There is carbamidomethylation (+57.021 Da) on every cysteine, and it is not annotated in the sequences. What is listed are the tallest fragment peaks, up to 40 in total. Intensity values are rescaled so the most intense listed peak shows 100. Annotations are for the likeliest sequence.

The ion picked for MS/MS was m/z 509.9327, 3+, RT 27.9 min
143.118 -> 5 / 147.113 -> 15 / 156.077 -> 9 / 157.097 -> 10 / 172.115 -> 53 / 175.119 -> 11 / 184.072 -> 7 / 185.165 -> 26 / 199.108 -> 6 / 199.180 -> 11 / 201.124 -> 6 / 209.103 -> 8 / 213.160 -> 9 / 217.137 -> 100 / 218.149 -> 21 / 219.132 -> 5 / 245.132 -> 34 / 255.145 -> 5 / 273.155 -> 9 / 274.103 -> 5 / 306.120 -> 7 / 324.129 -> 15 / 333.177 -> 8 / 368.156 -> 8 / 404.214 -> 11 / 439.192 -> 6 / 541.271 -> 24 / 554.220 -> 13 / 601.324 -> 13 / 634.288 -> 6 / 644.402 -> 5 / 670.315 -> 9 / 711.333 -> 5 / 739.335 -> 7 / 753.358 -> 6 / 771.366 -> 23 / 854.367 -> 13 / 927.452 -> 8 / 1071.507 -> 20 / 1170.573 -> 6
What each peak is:
147.113 y1
157.097 int(VG)
185.165 int(IV-CO)
201.124 y2-NH3
209.103 int(HA)
213.160 int(IV)
217.137 a2
218.149 y2
245.132 b2
324.129 int(HAD)
333.177 y3
368.156 int(TEH)
404.214 y4
439.192 int(TEHA)
541.271 y5
670.315 y6
753.358 y7-H2O
771.366 y7
927.452 y9
1071.507 y11
1170.573 y12
Shortlist: {"MIIVGSGVTEHADAK": "confident"}
Precursor mass error: -0.0 ppm
Share of listed intensity explained: 66%
Protein match: NADH-ubiquinone oxidoreductase 78 kDa subunit, mitochondrial (MMYC01_201397, A0A175WCI6)
Location: 479-493
Protein's organism: Madurella mycetomatis
Neutral mass: 1526.776 Da
Residues whose order the peaks leave open: M1-I2, G5-S6, G7-V8

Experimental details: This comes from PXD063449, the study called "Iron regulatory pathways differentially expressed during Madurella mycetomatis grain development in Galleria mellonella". Source species: Madurella mycetomatis. Sample details: strain: MM55; material: mycelia; treatment: iron limitation; time: 7 days; medium: iron-deplete yeast nitrogen base with glucose and glutamine, pH 6.5; extract: SDS lysate, FASP tryptic digest. Digestion of the proteins employed trypsin. Acquired on Q Exactive with HCD.